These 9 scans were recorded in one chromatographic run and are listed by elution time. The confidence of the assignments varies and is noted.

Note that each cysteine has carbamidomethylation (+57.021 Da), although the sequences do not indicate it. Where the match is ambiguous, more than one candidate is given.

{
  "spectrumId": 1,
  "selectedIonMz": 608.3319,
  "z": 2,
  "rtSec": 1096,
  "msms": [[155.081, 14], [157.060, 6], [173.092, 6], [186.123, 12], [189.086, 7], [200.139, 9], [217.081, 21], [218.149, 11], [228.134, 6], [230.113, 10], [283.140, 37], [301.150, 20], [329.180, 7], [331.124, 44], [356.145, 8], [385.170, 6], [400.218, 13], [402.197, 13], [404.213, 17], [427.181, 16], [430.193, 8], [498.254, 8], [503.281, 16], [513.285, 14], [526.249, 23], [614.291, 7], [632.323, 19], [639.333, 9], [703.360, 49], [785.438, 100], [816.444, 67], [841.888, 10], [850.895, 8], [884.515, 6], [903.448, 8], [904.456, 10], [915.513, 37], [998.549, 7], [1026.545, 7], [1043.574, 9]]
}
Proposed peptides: {"ATQVLAEVGEAK": "99%"}
Bond coverage: 8 of 11
Termini: one end was not made by the enzyme
Fragment annotation:
* 816.444 = y8
* 703.360 = y7
* 915.513 = y9
* 283.140 = b3-18
* 301.150 = b3
* 632.323 = y6
* 404.213 = y4
* 503.281 = y5
* 155.081 = b2-18
* 513.285 = y10-18^2
* 400.218 = b4
* 218.149 = y2
* 230.113 = int TQ
* 200.139 = y2-18
* 1043.574 = y10
* 1026.545 = y10-17
* 329.180 = y3-18
* 228.134 = int QV
* 173.092 = b2

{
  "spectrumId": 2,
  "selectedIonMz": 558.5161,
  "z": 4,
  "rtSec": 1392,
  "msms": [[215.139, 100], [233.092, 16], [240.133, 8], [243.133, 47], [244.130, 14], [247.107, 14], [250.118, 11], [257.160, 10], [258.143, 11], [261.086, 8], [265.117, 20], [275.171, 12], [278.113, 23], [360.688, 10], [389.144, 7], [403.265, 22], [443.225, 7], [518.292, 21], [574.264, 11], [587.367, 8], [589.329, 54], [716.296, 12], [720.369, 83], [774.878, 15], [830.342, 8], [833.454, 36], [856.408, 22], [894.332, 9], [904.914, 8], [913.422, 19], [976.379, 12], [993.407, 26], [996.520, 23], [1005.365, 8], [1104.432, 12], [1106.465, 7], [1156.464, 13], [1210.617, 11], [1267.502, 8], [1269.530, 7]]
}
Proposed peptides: {"LEYNYNSHN[+0.9840]VYIMADKQK": "75%", "LEYNYN[+0.9840]SHNVYIMADKQK": "20%"}
The peaks do not settle the modification site.
Fragment annotation (first sequence):
* 215.139 = a2
* 720.369 = y6
* 589.329 = y5
* 243.133 = b2
* 833.454 = y7
* 996.520 = y8
* 278.113 = int YN
* 856.408 = y14^2
* 403.265 = y3
* 518.292 = y4
* 913.422 = y15^2
* 774.878 = y13^2
* 244.130 = int DK
* 275.171 = y2
* 258.143 = y2-17
* 250.118 = int YN-28
* 1210.617 = y10
* 257.160 = y2-18
* 360.688 = y6^2
* 904.914 = y15-17^2
* 443.225 = int ADKQ

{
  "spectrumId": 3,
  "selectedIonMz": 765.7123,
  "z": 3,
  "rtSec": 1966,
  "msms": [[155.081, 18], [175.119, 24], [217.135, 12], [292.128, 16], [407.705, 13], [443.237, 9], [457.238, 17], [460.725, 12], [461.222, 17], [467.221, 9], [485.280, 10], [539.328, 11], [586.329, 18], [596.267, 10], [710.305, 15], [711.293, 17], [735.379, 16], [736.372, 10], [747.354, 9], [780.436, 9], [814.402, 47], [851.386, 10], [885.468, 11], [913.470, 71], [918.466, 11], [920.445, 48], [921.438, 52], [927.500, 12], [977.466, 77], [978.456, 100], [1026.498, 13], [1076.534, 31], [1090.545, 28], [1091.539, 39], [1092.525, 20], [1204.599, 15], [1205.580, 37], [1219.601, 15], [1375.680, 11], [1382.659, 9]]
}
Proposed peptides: {"LGRTGAEEVYQ[+0.9840]LGPLNEYER": "95%"}
Bond coverage: 11 of 19
Fragment annotation:
* 977.466 = y8
* 913.470 = b9
* 920.445 = y7
* 814.402 = b8
* 1205.580 = b11
* 1076.534 = b10
* 1090.545 = y9
* 175.119 = y1
* 155.081 = int GP
* 457.238 = b9^2
* 1219.601 = y10
* 710.305 = y5
* 407.705 = b8^2
* 460.725 = y7^2
* 1375.680 = b13
* 596.267 = y4
* 485.280 = b5
* 1382.659 = y11
* 467.221 = y3

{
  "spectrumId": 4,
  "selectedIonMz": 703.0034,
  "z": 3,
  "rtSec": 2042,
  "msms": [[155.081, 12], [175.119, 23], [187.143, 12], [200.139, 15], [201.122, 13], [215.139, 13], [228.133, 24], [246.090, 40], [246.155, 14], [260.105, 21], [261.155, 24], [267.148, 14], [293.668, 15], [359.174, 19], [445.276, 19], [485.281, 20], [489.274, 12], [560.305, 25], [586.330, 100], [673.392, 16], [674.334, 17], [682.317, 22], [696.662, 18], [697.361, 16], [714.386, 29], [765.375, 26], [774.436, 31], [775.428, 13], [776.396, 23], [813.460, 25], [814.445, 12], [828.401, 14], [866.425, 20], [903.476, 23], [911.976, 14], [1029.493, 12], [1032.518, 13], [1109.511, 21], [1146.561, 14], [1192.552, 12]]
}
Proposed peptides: {"MNITASNDLNEETLDALNK with an M+1 precursor": "65%", "MNITASN[+0.9840]DLNEETLDALNK": "30%"}
A deamidated peptide is hard to tell from a heavier isotope of the unmodified one.
Fragment annotation (first sequence):
* 246.090 = b2
* 774.436 = y7
* 560.305 = y5
* 261.155 = y2
* 903.476 = y8
* 445.276 = y4
* 359.174 = b3
* 696.662 = prec-18^3
* 673.392 = y6
* 1146.561 = y10
* 1032.518 = y9

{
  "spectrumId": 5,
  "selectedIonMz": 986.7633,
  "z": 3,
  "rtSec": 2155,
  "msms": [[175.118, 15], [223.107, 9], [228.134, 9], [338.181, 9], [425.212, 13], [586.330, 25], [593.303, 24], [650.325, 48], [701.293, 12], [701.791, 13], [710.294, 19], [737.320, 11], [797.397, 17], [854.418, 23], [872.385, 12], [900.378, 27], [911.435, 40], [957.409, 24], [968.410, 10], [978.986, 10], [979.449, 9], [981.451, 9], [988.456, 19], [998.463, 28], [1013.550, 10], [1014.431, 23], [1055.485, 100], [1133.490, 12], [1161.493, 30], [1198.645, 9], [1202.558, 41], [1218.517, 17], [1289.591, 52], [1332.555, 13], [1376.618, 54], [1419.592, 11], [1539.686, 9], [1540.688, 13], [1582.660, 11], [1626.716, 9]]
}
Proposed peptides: {"GRGYSD[+14.0157]SYGGFGNSYSSFGSGGFGPASYR": "65%", "GR[+14.0157]GYSDSYGGFGNSYSSFGSGGFGPASYR": "20%"}
The peaks do not settle the modification site.
Fragment annotation (first sequence):
* 1055.485 = y11
* 1376.618 = y14
* 1289.591 = y13
* 650.325 = y6
* 1202.558 = y12
* 911.435 = y9
* 1161.493 = b11
* 998.463 = y10
* 900.378 = b8
* 957.409 = b9
* 593.303 = y5
* 1014.431 = b10
* 854.418 = y8
* 710.294 = b14^2
* 797.397 = y7
* 1218.517 = b12
* 175.118 = y1
* 1332.555 = b13
* 701.791 = b14-17^2
* 425.212 = y3
* 1540.688 = y15 13C
* 872.385 = a8
* 701.293 = b14-18^2
* 1419.592 = b14
* 737.320 = b7
* 1582.660 = b15
* 1539.686 = y15
* 981.451 = y10-17
* 1626.716 = y16
* 338.181 = y2

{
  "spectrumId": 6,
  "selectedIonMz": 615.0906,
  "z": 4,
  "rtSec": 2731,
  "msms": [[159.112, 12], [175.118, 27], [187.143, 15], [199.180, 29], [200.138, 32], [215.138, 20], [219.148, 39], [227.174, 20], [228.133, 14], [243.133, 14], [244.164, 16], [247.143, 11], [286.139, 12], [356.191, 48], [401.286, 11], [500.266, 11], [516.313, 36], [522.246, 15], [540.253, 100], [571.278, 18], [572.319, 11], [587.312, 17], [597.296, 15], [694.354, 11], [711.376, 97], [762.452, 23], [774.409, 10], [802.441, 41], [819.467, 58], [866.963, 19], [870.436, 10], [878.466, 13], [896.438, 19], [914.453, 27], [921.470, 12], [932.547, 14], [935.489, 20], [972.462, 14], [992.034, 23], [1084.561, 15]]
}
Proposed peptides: {"FVNILDGLELHKGVFSAAEQIR with an M+1 precursor": "90%"}
Bond coverage: 6 of 21
Fragment annotation:
* 219.148 = a2
* 175.118 = y1
* 992.034 = y18^2
* 935.489 = y17^2
* 921.470 = y8
* 247.143 = b2
* 774.409 = y7

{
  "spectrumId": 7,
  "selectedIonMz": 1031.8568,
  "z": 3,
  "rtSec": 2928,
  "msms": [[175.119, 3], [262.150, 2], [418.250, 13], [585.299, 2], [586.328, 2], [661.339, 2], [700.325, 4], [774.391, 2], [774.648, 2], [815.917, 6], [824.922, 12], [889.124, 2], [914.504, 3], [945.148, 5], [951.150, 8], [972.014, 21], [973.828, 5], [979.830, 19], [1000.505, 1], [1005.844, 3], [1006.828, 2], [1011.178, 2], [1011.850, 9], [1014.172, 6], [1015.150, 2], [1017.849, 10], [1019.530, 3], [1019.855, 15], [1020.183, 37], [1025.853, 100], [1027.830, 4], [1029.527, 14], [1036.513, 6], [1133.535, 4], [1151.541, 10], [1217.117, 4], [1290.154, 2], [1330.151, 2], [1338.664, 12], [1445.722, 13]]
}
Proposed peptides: not identified

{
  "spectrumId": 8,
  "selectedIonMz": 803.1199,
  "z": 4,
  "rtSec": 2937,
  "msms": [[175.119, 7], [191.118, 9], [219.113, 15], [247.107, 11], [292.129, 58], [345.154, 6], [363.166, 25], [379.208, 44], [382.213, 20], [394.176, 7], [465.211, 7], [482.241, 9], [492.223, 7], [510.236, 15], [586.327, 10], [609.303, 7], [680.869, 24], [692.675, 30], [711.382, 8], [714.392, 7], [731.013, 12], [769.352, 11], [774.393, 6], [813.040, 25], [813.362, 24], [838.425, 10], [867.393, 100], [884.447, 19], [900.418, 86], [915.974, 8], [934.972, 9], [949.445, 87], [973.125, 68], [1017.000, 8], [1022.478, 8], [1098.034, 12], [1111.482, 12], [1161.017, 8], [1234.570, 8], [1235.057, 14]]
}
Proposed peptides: {"SGFAFVYMDDERDAEDAIQGLDRIDFGR with an M+1 precursor": "90%"}
Bond coverage: 13 of 27
Fragment annotation:
* 867.393 = y22^3
* 949.445 = y24^3
* 900.418 = y23^3
* 973.125 = y25^3
* 292.129 = b3
* 379.208 = y3
* 692.675 = y18^3
* 363.166 = b4
* 813.040 = y21^3
* 680.869 = y12^2
* 382.213 = y6^2
* 510.236 = b5
* 219.113 = int FA
* 731.013 = y19^3
* 769.352 = y20^3
* 838.425 = y15^2
* 191.118 = int FA-28
* 482.241 = a5
* 609.303 = b6
* 175.119 = y1
* 492.223 = b5-18
* 345.154 = b4-18

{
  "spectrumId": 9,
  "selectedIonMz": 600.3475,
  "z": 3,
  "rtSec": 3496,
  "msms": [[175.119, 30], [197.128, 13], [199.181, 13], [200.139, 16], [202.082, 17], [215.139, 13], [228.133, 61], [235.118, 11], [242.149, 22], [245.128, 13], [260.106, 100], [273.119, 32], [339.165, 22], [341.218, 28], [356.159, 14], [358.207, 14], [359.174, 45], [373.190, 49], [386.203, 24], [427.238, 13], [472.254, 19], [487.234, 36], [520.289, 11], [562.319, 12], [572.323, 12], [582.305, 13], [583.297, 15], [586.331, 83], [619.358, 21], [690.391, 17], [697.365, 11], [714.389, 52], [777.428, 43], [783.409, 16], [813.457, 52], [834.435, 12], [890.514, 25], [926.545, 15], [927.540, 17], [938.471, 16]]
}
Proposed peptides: {"NLANPTALLLSAVTMLR with an M+1 precursor": "90%"}
Bond coverage: 7 of 16
Fragment annotation:
* 228.133 = b2
* 777.428 = y7
* 175.119 = y1
* 890.514 = y8
* 619.358 = y5
* 690.391 = y6
* 200.139 = a2
* 520.289 = y4

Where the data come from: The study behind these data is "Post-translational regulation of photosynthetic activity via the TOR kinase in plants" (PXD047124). Derived from Nicotiana benthamiana. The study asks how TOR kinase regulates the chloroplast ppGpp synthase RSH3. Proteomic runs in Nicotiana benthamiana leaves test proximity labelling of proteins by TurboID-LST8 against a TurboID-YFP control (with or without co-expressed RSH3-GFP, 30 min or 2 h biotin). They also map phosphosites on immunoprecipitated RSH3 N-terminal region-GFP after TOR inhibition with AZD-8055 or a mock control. Protease: trypsin. Recorded with HCD fragmentation (instrument: Q Exactive).